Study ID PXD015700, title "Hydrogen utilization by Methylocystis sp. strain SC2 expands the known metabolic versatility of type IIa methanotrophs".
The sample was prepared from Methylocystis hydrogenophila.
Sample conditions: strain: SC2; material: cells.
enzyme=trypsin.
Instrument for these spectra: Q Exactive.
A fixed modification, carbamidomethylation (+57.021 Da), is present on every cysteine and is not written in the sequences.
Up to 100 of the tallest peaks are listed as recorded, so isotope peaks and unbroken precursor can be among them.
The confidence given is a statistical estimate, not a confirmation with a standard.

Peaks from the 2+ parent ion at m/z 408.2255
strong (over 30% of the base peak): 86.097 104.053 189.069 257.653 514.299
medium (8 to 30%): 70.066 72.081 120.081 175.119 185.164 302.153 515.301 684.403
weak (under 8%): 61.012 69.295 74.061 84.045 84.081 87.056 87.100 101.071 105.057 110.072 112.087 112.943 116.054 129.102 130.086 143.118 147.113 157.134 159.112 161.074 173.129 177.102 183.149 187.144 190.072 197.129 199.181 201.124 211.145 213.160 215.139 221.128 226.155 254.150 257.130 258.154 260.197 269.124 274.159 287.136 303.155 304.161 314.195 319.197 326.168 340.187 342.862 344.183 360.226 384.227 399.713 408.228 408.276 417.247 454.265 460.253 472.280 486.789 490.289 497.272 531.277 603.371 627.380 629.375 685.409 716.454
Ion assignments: 175.119 y1 +R; 304.161 y2 +E; 417.247 y3 +I; 514.299 y4 +P; 257.653 y4^2+; 627.380 y5 +L; 314.195 y5^2+; 684.403 y6 +G; 189.069 b2 +MG; 302.153 b3 +L; 287.136 y2-17; 497.272 y4-17; 161.074 a2; 274.159 a3; 399.713 precursor-17^2+; 408.228 precursor^2+; 183.149 int LP-28; 211.145 int LP; 340.187 int PIE; 70.066 imm(P); 84.045 imm(E-18); 86.097 imm(L/I); 104.053 imm(M); 112.087 imm(R-17); 87.100 imm(L/I) isotope; 105.057 imm(M) isotope; 190.072 b2 isotope; 258.154 y4^2+ isotope; 303.155 b3 isotope; 515.301 y4 isotope; 685.409 y6 isotope
Top hit: MGLPIER, 99%
Molecular formula: C35H62N10O10S | Theoretical neutral mass: 814.4371 Da | Precursor error: -0.8 ppm | Bonds covered: 6 of 6 | Neutral mass: 814.436 Da